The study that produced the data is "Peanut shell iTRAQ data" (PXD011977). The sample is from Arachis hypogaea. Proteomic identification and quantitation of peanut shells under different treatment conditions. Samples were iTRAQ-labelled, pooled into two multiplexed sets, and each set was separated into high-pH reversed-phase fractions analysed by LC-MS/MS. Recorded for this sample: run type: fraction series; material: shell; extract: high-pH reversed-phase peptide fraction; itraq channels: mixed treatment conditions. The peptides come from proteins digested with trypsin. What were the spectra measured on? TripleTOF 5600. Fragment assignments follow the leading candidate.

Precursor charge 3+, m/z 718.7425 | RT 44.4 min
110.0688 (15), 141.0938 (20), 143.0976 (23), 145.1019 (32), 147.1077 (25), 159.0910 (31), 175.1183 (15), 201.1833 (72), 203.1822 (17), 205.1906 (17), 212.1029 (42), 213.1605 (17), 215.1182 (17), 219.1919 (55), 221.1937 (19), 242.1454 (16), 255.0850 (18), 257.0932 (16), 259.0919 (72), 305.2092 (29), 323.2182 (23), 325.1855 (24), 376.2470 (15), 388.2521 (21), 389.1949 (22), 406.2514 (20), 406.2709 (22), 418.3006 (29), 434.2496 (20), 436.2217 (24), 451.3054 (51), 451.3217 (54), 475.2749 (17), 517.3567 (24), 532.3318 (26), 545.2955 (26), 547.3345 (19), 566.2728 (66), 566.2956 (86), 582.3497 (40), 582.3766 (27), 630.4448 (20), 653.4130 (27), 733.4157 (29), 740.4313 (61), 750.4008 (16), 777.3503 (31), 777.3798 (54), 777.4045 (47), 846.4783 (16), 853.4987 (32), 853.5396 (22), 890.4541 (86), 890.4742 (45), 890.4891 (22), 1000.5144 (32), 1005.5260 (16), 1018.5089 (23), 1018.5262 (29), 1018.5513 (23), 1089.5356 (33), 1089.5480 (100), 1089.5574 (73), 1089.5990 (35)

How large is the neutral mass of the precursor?
The neutral mass is 2153.206 Da, from (m/z − 1.00728) × 3.

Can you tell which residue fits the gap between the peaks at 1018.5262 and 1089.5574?
gap=71.0312; residue=alanine (A); residue mass=71.0371

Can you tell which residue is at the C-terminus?
Lysine (K).

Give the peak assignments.
451.32 = y1, 582.35 = y2, 740.43 = y4, 853.50 = y5, 566.30 = b2, 777.38 = b4, 890.47 = b5, 1018.53 = b6, 1089.56 = b7, 1000.51 = b6-18, 325.19 = internal PNL, 305.21 = tag ion

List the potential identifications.
(itraq8)-TC(cam)PNLQAIVLSAMK(itraq8)
P(correct): 99%

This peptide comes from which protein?
Peroxidase (Ahy_A08g039956, A0A445BYE3), residues 39 to 52 (not unique: other genes encoding it, 1).

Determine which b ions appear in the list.
b2, b4, b5, b6 and b7.